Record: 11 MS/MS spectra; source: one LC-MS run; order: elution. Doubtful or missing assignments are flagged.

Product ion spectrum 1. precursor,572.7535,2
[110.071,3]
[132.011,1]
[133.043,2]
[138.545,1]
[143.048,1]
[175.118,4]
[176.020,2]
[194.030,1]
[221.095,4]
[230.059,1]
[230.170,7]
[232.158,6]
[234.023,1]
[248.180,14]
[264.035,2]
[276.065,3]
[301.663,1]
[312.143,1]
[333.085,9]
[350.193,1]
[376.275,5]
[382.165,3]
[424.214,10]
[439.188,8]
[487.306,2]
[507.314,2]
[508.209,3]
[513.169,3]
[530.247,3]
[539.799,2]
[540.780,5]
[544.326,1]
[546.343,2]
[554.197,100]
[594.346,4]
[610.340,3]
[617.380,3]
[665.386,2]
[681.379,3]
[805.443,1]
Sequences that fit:
* C[+57.0215]DGM[+15.9949]ASMK[+229.1629] (85%)
Calculated mass: 1143.4925 Da; Error: -0.1 ppm; From protein: sulfate adenylyltransferase (sat, A0A6P1ZKR7)
Annotated peaks: y_1 = 376.28, y_2 = 507.31, y_3 = 594.35, y_4 = 665.39, b_2 = 276.07, b_3 = 333.09, y_6-CH4SO = 805.44, a_1 = 133.04, whole tag = 230.17

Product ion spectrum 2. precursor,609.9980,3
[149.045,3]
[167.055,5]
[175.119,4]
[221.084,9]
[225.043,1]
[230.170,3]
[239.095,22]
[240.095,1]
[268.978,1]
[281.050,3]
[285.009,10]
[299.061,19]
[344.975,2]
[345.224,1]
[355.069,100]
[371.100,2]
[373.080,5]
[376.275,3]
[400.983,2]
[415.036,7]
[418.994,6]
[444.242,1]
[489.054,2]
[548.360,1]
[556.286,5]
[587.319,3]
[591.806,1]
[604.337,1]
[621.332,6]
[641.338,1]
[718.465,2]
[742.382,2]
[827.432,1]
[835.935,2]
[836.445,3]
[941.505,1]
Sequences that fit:
* [+229.1629]-LEN[+0.9840]GSRPQEIEVAR (75%)
Annotated peaks: y_1 = 175.12, y_3 = 345.22, y_8 = 941.51, b_3 = 587.32, b_6++ = 444.24, b_11++ = 742.38, b_13++ = 827.43, whole tag = 230.17

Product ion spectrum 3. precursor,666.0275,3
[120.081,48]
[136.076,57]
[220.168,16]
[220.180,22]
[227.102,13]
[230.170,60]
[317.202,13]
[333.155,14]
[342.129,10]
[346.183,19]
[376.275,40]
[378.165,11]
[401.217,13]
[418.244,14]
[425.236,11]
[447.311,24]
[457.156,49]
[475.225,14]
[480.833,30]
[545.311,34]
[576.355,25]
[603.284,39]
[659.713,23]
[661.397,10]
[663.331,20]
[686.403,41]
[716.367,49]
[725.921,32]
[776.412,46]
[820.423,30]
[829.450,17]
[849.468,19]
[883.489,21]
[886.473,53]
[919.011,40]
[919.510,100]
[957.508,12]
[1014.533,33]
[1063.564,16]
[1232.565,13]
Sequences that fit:
* [+229.1629]-VAASQYVDLN[+0.9840]EEAK[+229.1629] (95%)
Calculated mass: 1995.0566 Da; Error: +2.0 ppm; From protein: CoB--CoM heterodisulfide reductase iron-sulfur subunit A family protein (DQK91_00235, A0A6P1ZKR0)
Annotated peaks: y_1 = 376.28, y_2 = 447.31, y_3 = 576.36, y_5 = 820.42, b_5 = 686.40, b_6 = 849.47, b_8 = 1063.56, int. YVD = 378.17, imm(Y) = 136.08, whole tag = 230.17

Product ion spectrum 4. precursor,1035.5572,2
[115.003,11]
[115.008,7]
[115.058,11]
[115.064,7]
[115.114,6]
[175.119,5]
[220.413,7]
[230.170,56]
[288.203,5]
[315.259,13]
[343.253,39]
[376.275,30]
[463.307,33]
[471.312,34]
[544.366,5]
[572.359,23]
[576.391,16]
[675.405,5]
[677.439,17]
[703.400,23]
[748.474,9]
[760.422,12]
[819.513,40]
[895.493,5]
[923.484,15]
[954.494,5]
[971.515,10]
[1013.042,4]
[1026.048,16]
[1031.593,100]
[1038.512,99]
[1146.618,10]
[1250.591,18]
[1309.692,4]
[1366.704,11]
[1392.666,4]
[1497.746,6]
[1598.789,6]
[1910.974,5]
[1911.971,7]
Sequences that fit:
* [+229.1629]-LQTMGYDPDAATLSK[+229.1629] selected as M+1 (99%)
Calculated mass: 2068.0916 Da; From protein: RNA polymerase sigma factor (DQK91_07275, A0A6P1ZM13)
Annotated peaks: y_1 = 376.28, y_2 = 463.31, y_3 = 576.39, y_4 = 677.44, y_5 = 748.47, y_6 = 819.51, y_8 = 1031.59, y_9 = 1146.62, y_10 = 1309.69, y_11 = 1366.70, y_12 = 1497.75, y_13 = 1598.79, b_1 = 343.25, b_2 = 471.31, b_3 = 572.36, b_4 = 703.40, b_5 = 760.42, b_6 = 923.48, b_7 = 1038.51, b_9 = 1250.59, b_11 = 1392.67, a_1 = 315.26, a_3 = 544.37, a_4 = 675.41, a_6 = 895.49, parent-H2O++ = 1026.05, whole tag = 230.17

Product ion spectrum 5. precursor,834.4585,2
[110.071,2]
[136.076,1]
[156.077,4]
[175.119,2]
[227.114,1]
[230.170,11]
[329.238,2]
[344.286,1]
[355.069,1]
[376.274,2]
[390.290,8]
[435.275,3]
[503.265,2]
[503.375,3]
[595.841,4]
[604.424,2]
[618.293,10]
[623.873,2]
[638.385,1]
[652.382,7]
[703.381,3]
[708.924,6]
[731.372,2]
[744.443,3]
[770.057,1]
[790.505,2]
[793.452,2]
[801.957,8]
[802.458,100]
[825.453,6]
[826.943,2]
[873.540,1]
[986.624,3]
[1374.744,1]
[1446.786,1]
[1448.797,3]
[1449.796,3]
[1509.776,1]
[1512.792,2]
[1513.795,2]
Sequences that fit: unknown

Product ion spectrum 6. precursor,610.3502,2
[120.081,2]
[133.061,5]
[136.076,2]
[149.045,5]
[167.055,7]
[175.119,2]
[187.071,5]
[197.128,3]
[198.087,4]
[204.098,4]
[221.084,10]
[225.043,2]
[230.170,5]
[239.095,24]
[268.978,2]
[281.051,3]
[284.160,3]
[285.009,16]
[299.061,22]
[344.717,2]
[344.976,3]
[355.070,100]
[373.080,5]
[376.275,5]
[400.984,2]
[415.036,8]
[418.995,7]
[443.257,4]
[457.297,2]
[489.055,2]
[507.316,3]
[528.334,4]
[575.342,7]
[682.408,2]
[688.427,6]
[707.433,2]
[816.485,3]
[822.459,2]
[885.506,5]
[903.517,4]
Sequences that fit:
* [+229.1629]-TMLLQSIAN (90%)
Calculated mass: 1218.6845 Da; Error: +1.1 ppm; From protein: Transcription termination factor Rho (rho, A0A6P1ZIF2)
Annotated peaks: y_1 = 133.06, y_2 = 204.10, b_3 = 575.34, b_4 = 688.43, b_5 = 816.49, b_6 = 903.52, y_2-NH3 = 187.07, b_6-H2O = 885.51, whole tag = 230.17

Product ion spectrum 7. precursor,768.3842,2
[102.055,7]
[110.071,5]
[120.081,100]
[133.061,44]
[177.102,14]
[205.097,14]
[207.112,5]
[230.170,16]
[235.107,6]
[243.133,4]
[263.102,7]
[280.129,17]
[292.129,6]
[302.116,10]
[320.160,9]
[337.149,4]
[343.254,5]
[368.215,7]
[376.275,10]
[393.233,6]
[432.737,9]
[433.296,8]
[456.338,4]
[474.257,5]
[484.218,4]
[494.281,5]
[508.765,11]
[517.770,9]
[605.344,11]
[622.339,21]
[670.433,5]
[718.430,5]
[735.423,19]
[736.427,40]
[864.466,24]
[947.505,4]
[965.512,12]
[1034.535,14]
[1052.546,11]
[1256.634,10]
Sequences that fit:
* [+229.1629]-YTQLETSFGFN (99%)
Calculated mass: 1534.7507 Da; Error: +2.1 ppm; From protein: DNA gyrase subunit A (gyrA, A0A6P1ZJT4)
Annotated peaks: y_1 = 133.06, y_2 = 280.13, y_3 = 337.15, y_4 = 484.22, b_1 = 393.23, b_2 = 494.28, b_3 = 622.34, b_4 = 735.42, b_5 = 864.47, b_6 = 965.51, b_7 = 1052.55, b_9 = 1256.63, y_2-NH3 = 263.10, b_6-H2O = 947.51, b_7-H2O = 1034.54, int. FG-CO = 177.10, int. FG = 205.10, int. SF-CO = 207.11, int. SF = 235.11, int. LE = 243.13, int. SFG = 292.13, imm(E) = 102.06, imm(F) = 120.08, whole tag = 230.17

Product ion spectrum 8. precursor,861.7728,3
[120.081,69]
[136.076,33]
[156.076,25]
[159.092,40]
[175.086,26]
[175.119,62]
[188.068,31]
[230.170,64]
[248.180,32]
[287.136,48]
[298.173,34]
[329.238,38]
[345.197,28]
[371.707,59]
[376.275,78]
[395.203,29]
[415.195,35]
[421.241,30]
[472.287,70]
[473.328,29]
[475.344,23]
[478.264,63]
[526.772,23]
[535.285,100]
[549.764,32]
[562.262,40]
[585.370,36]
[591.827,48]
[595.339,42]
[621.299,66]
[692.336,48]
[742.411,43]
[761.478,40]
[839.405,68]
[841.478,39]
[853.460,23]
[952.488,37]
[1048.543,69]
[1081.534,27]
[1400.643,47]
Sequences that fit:
* [+229.1629]-VHEFVNNLDGFELFAPEGYR selected as M+1 (99%)
Calculated mass: 2581.2804 Da; From protein: Alanine--glyoxylate aminotransferase family protein (E8L03_19255, A0ABX6NMI2)
Annotated peaks: y_1 = 175.12, y_3 = 395.20, y_5 = 621.30, y_6 = 692.34, y_7 = 839.41, y_8 = 952.49, y_9 = 1081.53, y_12 = 1400.64, b_1 = 329.24, b_3 = 595.34, b_3++ = 298.17, b_4 = 742.41, b_4++ = 371.71, b_5 = 841.48, b_5++ = 421.24, b_6++ = 478.26, b_7++ = 535.29, b_8++ = 591.83, b_7-NH3++ = 526.77, imm(F) = 120.08, imm(Y) = 136.08, whole tag = 230.17

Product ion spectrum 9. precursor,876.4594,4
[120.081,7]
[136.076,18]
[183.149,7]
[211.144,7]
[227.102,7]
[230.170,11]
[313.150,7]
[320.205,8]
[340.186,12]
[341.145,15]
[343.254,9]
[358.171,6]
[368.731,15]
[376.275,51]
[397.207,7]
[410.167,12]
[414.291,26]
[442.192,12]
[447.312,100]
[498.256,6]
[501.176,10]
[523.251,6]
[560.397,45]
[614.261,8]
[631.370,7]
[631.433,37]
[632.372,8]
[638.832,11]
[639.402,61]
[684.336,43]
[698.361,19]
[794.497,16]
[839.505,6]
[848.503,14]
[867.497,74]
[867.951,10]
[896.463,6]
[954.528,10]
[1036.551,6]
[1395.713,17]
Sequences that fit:
* [+229.1629]-LAPQPMPENC[+57.0215]LLTGP[+15.9949]LEPTNEC[+57.0215]YAIAK[+229.1629] selected as M+1 (45%)
* [+229.1629]-LAPQPMP[+15.9949]ENC[+57.0215]LLTGPLEPTNEC[+57.0215]YAIAK[+229.1629] selected as M+1 (30%)
* [+229.1629]-LAPQPM[+15.9949]PENC[+57.0215]LLTGPLEPTNEC[+57.0215]YAIAK[+229.1629] selected as M+1 (15%)
Localization is not certain.
From protein: GDP-L-fucose synthase (fcl, A0A6P1ZLX3)
Annotated peaks (top candidate): y_1 = 376.28, y_2 = 447.31, y_3 = 560.40, y_4 = 631.43, y_5 = 794.50, y_6 = 954.53, y_10 = 1395.71, y_10++ = 698.36, b_1 = 343.25, b_2 = 414.29, b_4 = 639.40, b_6 = 867.50, a_6 = 839.51, int. PE = 227.10, int. PTN = 313.15, int. LEP = 340.19, int. PEN = 341.15, int. EPTN = 442.19, int. PENC[+57.0215] = 501.18, int. PENC[+57.0215]L = 614.26, imm(Y) = 136.08, whole tag = 230.17

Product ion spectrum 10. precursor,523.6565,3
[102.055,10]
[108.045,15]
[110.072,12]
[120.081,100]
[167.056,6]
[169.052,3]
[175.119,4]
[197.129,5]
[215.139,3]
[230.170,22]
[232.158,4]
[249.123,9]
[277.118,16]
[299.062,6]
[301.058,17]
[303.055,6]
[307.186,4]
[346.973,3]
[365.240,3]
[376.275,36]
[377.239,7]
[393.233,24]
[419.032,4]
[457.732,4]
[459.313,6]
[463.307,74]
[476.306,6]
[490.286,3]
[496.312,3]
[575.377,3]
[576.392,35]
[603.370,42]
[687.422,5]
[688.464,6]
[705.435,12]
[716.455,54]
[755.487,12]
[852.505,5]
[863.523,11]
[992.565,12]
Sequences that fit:
* [+229.1629]-YPLLFELSK[+229.1629] selected as M+1 (99%)
Calculated mass: 1566.9427 Da; From protein: Hydrogenase accessory protein HypB (hypB, A0A6P1ZDI0)
Annotated peaks: y_1 = 376.28, y_2 = 463.31, y_2++ = 232.16, y_3 = 576.39, y_4 = 705.44, y_5 = 852.51, b_1 = 393.23, b_2 = 490.29, b_3 = 603.37, b_4 = 716.46, b_5 = 863.52, b_6 = 992.57, y_4-H2O = 687.42, a_1 = 365.24, a_3 = 575.38, a_4 = 688.46, int. FE-CO = 249.12, int. FE = 277.12, imm(E) = 102.06, imm(F) = 120.08, whole tag = 230.17

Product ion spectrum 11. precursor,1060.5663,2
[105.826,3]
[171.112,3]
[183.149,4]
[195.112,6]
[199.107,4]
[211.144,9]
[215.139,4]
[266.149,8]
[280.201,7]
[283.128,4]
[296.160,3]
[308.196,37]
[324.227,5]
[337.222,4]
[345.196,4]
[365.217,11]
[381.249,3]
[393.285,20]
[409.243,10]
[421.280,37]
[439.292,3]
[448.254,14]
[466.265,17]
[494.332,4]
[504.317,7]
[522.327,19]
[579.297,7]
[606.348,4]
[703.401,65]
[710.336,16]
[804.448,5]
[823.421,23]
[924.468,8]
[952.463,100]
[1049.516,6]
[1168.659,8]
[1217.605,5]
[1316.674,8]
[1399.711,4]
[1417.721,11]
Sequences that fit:
* [+229.1629]-DSFMLEPPAVTPPLITY (99%)
Calculated mass: 2119.1114 Da; Error: +3.1 ppm; From protein: Elongation factor G (fusA, A0A6P1ZPD8)
Annotated peaks: y_2 = 283.13, y_5 = 606.35, y_6 = 703.40, y_7 = 804.45, y_11 = 1168.66, b_1 = 345.20, b_3 = 579.30, b_4 = 710.34, b_5 = 823.42, b_6 = 952.46, b_7 = 1049.52, b_9 = 1217.61, b_10 = 1316.67, b_11 = 1417.72, b_11-H2O = 1399.71, a_6 = 924.47, int. AV = 171.11, int. PL-CO = 183.15, int. PP = 195.11, int. TP = 199.11, int. PL = 211.14, int. IT = 215.14, int. PPA = 266.15, int. TPP = 296.16, int. PPL = 308.20, int. PLI = 324.23, int. PPAV = 365.22, int. TPPL = 409.24, int. PPLI = 421.28, int. PPAVT = 466.27, int. PPLIT = 522.33

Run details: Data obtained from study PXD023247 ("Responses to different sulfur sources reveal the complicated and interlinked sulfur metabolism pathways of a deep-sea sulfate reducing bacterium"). The sample material stems from Oceanidesulfovibrio marinus. Protein digestion was performed with trypsin. Peptides were fragmented with HCD and the spectra were recorded on Q Exactive Plus.